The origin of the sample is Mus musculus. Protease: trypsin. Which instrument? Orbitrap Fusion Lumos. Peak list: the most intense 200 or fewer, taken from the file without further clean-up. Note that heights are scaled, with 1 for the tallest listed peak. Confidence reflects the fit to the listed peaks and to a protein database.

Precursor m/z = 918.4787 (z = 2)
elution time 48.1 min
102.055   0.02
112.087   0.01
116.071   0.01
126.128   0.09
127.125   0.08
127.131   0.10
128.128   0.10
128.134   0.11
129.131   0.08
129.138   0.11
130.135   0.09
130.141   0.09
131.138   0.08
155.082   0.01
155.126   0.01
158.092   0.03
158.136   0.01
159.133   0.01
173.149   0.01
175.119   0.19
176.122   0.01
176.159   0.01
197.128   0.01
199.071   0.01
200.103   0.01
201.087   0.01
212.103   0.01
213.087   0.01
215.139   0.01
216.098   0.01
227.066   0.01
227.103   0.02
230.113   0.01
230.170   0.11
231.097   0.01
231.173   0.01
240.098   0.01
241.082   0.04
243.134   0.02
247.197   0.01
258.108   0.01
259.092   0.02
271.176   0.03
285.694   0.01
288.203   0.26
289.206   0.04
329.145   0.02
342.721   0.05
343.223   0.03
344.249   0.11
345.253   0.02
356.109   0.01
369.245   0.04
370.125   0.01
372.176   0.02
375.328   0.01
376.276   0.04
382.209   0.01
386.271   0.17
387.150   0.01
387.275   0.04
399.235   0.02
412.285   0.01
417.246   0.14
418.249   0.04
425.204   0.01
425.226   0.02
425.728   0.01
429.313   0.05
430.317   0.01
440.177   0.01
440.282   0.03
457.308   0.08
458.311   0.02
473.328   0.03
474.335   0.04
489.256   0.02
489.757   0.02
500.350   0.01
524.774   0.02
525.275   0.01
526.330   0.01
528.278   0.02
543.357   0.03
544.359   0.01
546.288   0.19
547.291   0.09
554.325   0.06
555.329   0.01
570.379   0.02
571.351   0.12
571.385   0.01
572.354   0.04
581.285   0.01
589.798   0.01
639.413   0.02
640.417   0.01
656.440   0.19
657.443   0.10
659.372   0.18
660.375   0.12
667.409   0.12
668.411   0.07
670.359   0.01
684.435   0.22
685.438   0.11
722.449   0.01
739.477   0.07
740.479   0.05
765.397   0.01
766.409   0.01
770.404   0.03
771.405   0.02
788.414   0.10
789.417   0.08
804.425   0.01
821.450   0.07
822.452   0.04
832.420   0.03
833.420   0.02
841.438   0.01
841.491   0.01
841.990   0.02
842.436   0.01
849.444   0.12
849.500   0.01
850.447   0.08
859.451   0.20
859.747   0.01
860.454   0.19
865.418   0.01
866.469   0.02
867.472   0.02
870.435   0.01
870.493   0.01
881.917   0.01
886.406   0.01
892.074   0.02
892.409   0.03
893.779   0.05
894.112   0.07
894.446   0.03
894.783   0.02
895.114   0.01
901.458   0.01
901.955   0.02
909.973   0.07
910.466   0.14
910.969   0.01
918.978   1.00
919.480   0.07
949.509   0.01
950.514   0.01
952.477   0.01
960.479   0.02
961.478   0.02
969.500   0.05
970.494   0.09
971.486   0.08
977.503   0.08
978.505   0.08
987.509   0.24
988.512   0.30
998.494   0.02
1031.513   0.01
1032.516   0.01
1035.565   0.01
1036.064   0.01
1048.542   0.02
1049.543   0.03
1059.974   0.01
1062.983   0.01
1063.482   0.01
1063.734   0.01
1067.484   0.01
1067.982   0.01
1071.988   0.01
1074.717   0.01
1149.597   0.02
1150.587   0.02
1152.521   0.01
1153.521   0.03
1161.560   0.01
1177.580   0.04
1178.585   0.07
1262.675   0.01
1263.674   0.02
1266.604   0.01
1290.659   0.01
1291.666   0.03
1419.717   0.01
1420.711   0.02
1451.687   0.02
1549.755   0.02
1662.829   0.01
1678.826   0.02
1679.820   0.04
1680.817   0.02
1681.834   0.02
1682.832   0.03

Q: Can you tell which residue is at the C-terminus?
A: R = arginine.

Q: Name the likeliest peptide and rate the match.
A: (tmt)-RS(ph)LRPEEIEELR (secure)

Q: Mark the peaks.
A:
175.119  y1
288.203  y2
417.246  y3
546.288  y4
659.372  y5
788.414  y6
386.271  b1
1048.542  b6
524.774  b6 2+
1419.717  b9
158.092  y1-NH3
271.176  y2-NH3
399.235  y3-H2O
528.278  y4-H2O
770.404  y6-H2O
1031.513  b6-NH3
909.973  precursor-NH3 2+
372.176  internal EEI
102.055  immonium E
112.087  immonium R-NH3
230.170  intact tag
126.128  tag reporter
127.125  tag reporter
127.131  tag reporter
128.128  tag reporter
128.134  tag reporter
129.131  tag reporter
129.138  tag reporter
130.135  tag reporter
130.141  tag reporter
131.138  tag reporter
176.122  y1 isotope
231.173  intact tag isotope
289.206  y2 isotope
387.275  b1 isotope
418.249  y3 isotope
525.275  b6 2+ isotope
547.291  y4 isotope
660.375  y5 isotope
771.405  y6-H2O isotope
789.417  y6 isotope
1032.516  b6-NH3 isotope
1049.543  b6 isotope

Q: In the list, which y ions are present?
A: y1, y2, y3, y4, y5 and y6.

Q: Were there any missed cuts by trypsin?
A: 1 missed: after R1.

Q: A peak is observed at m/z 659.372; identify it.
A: The ion observed at m/z 659.372 is y5. It represents the last 5 residues (IEELR), charge 1+.